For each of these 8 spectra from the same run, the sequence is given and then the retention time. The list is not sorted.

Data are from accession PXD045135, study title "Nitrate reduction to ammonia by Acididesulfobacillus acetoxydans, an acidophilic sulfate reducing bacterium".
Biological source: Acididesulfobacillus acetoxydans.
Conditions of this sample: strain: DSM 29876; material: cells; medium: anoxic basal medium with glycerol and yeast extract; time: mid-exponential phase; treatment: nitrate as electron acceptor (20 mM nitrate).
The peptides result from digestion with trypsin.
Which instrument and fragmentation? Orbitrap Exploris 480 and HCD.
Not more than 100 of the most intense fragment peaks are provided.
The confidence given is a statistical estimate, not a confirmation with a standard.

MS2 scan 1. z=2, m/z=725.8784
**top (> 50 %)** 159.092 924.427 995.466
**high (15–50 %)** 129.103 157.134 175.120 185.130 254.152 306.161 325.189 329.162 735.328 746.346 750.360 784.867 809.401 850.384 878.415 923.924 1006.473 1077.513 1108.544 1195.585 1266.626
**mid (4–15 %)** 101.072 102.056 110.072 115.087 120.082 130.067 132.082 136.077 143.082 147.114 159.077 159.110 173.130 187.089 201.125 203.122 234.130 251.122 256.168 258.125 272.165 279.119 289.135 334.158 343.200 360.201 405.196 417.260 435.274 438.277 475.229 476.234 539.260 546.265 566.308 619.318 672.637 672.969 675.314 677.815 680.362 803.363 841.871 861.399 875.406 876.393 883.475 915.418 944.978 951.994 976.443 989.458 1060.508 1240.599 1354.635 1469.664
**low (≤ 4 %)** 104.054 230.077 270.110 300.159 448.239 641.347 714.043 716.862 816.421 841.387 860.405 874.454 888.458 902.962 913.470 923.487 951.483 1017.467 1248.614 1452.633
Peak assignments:
mz,ion
175.120,y1
435.274,y3
566.308,y4
680.362,y5
809.401,y6
924.427,y7
995.466,y8
1108.544,y9
1195.585,y10
1266.626,y11
185.130,b2
256.168,b3
343.200,b4
546.265,y9-NH3++
1248.614,y11-H2O
325.189,b4-H2O
438.277,b5-H2O
157.134,a2
716.862,precursor-H2O++
300.159,LAD internal
102.056,E immonium
104.054,M immonium
120.082,F immonium
Top hit: AIASLADENMFIR
Conf.: 99%
Further peaks fit a co-eluting peptide: AAWFMVDNYAQQMSDRNK [z=3] - b2 143.082, y1 147.114, b3 329.162, y3 417.260, b4 476.234, y5 619.318, y6 750.360, y7 878.415, y8 1006.473, y9 1077.513
Eluted at 31.0 min

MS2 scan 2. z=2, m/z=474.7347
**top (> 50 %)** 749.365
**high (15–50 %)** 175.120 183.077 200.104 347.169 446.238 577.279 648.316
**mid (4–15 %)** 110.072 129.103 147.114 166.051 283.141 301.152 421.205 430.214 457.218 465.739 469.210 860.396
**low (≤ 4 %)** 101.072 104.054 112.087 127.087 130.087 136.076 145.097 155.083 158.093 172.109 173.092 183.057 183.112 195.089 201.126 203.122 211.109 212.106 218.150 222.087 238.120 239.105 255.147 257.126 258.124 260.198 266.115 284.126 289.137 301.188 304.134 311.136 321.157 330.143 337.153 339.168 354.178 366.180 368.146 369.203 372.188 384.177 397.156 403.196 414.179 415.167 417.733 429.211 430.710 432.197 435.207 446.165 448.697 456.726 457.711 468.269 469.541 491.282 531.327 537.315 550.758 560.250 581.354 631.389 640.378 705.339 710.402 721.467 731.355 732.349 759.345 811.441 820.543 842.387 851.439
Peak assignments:
mz,ion
175.120,y1
347.169,y3
446.238,y4
577.279,y5
648.316,y6
749.365,y7
200.104,b2
301.152,b3
372.188,b4
158.093,y1-NH3
330.143,y3-NH3
429.211,y4-NH3
560.250,y5-NH3
731.355,y7-H2O
366.180,y7-H2O++
860.396,y8-NH3
430.214,y8-H2O++
183.077,b2-NH3
283.141,b3-H2O
284.126,b3-NH3
354.178,b4-H2O
172.109,a2
145.097,TA-CO internal
155.083,TA-H2O internal
173.092,TA internal
304.134,TAM internal
101.072,Q immonium
104.054,M immonium
112.087,R-NH3 immonium
Top hit: AQTAMVGDR
Conf.: 99%
Eluted at 7.0 min

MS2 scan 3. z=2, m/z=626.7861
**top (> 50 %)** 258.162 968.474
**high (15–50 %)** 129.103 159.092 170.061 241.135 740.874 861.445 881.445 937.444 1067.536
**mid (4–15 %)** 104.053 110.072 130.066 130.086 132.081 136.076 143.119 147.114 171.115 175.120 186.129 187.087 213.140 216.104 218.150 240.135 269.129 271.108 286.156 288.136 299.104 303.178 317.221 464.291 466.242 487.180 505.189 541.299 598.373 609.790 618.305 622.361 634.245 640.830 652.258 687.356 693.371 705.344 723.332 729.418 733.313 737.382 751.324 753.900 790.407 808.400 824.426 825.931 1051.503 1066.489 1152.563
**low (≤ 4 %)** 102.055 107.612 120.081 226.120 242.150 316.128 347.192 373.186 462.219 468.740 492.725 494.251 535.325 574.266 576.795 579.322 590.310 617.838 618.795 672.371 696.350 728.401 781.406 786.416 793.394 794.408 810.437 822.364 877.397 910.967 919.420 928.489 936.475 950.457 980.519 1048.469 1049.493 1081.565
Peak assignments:
mz,ion
175.120,y1
303.178,y2
466.242,y3
579.322,y4
693.371,y5
347.192,y5++
808.400,y6
937.444,y7
1066.489,y8
316.128,b2
286.156,y2-NH3
919.420,y7-H2O
1048.469,y8-H2O
288.136,a2
102.055,E immonium
136.076,Y immonium
159.092,W immonium
Top hit: WEEDNLYQR
Conf.: 99%
Further peaks fit a co-eluting peptide: WVSGSDSAFVAK [z=2] - y1 147.114, y2 218.150, y3 317.221, b3 373.186, y4 464.291, y5 535.325, y6 622.361, y7 737.382, y9 881.445, y10 968.474, y11 1067.536
Eluted at 19.6 min

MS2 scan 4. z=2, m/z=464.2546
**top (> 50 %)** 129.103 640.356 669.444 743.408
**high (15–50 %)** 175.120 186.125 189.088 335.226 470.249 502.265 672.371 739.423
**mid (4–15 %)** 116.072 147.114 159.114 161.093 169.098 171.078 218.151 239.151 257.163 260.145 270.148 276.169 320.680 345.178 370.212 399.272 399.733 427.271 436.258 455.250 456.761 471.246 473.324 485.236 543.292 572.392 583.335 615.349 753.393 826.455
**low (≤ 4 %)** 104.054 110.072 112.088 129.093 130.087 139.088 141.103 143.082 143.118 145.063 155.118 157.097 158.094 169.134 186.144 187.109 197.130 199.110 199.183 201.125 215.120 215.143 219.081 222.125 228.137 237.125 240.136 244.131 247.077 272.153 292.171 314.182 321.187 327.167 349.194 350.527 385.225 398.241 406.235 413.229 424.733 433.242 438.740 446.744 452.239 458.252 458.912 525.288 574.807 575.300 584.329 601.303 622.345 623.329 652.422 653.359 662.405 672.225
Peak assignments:
mz,ion
175.120,y1
276.169,y2
413.229,y3
470.249,y4
583.335,y5
292.171,y5++
640.356,y6
320.680,y6++
739.423,y7
370.212,y7++
826.455,y8
189.088,b2
345.178,b4
753.393,b8
158.094,y1-NH3
452.239,y4-H2O
622.345,y6-H2O
623.329,y6-NH3
171.078,b2-H2O
270.148,b3-H2O
327.167,b4-H2O
161.093,a2
455.250,precursor-H2O++
228.137,GIG internal
244.131,SVG internal
110.072,H immonium
112.088,R-NH3 immonium
Top hit: TSVGIGHTR
Conf.: 99%
Eluted at 6.0 min

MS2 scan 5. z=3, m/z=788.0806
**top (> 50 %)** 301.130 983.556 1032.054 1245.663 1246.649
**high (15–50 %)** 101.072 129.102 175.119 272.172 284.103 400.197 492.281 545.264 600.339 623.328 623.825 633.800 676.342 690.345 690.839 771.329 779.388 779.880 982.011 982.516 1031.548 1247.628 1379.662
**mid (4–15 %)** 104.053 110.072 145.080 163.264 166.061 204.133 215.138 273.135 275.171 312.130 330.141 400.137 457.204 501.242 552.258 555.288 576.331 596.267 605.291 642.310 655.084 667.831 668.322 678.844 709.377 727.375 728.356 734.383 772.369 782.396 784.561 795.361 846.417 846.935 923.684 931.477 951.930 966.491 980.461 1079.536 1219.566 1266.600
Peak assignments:
mz,ion
204.133,y2
275.171,y3
600.339,y6
983.556,y10
492.281,y10++
727.375,y15++
931.477,y19++
982.011,y20++
1031.548,y21++
301.130,b2
400.197,b3
501.242,b4
966.491,b9
605.291,b11++
1266.600,b12
633.800,b12++
1379.662,b13
690.345,b13++
129.102,y1-H2O
273.135,a2
782.396,precursor-NH3+++
215.138,LT internal
110.072,H immonium
982.516,y20++ isotope
1032.054,y21++ isotope
Top hit: YHVTGLTHGENGLPTGKPEVAGK
Conf.: 99%
Eluted at 14.8 min

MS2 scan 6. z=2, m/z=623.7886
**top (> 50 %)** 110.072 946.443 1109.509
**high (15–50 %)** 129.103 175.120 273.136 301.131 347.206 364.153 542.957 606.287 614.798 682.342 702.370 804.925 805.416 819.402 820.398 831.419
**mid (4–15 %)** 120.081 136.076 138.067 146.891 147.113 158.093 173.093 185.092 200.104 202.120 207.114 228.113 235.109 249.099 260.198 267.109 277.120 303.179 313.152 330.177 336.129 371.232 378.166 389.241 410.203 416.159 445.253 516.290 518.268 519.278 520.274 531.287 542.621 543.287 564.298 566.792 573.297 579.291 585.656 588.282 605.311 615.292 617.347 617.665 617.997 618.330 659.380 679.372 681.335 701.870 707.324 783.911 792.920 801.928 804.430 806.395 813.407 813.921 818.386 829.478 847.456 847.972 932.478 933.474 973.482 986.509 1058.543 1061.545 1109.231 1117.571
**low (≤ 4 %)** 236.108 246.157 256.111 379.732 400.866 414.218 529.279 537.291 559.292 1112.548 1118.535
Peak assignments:
mz,ion
175.120,y1
445.253,y4
516.290,y5
702.370,y6
831.419,y7
946.443,y8
1109.509,y9
301.131,b2
416.159,b3
158.093,y1-NH3
813.407,y7-H2O
273.136,a2
110.072,H immonium
136.076,Y immonium
Top hit: HYDEWANGVR
Conf.: 99%
Eluted at 14.1 min

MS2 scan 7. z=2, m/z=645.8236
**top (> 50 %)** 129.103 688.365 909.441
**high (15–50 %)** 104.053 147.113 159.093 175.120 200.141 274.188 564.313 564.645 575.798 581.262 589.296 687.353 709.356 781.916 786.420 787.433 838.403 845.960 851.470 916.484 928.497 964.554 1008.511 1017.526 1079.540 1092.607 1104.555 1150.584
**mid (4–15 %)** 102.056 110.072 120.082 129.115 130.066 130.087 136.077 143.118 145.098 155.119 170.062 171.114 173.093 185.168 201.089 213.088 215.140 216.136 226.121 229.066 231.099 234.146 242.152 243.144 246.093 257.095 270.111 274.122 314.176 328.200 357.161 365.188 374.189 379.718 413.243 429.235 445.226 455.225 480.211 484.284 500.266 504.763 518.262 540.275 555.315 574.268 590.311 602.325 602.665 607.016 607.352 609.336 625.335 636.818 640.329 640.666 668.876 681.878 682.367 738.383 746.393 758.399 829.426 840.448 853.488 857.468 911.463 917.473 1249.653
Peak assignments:
mz,ion
175.120,y1
274.188,y2
518.262,y4
589.296,y5
688.365,y6
787.433,y7
916.484,y8
1017.526,y9
1104.555,y10
274.122,b2
500.266,y9-H2O++
357.161,b3-H2O
636.818,precursor-H2O++
429.235,TEVV internal
102.056,E immonium
129.115,R immonium
159.093,W immonium
Top hit: WSTEVVAEDVR
Conf.: 99%
Further peaks fit a co-eluting peptide: MNKAELVAAVAEKTDMSK [z=3] - y1 147.113, y2 234.146, b2 246.093, y3 365.188, b3 374.189, b4 445.226, y4 480.211, b5 574.268, y5 581.262, b6 687.353, y6 709.356, b7 786.420, y7 838.403, y8 909.441, b9 928.497, y9 1008.511, y10 1079.540, y11 1150.584, y12 1249.653
Eluted at 23.8 min

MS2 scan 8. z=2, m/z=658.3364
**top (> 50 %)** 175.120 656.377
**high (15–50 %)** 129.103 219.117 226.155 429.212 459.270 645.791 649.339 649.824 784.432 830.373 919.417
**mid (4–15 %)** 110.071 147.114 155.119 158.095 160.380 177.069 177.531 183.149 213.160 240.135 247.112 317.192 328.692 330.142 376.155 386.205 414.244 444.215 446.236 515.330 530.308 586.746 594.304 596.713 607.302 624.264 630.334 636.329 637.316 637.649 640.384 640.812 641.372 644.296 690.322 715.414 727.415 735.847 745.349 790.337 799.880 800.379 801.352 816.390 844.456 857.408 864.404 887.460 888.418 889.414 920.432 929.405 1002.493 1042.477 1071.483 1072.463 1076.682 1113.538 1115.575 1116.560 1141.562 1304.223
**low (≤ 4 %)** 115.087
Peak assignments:
mz,ion
175.120,y1
515.330,y4
715.414,y6
844.456,y7
801.352,b7
929.405,b8
1042.477,b9
1141.562,b10
158.095,y1-NH3
649.339,precursor-H2O++
649.824,precursor-NH3++
Top hit: GREEEAEQIVR
Conf.: 99%
Eluted at 11.1 min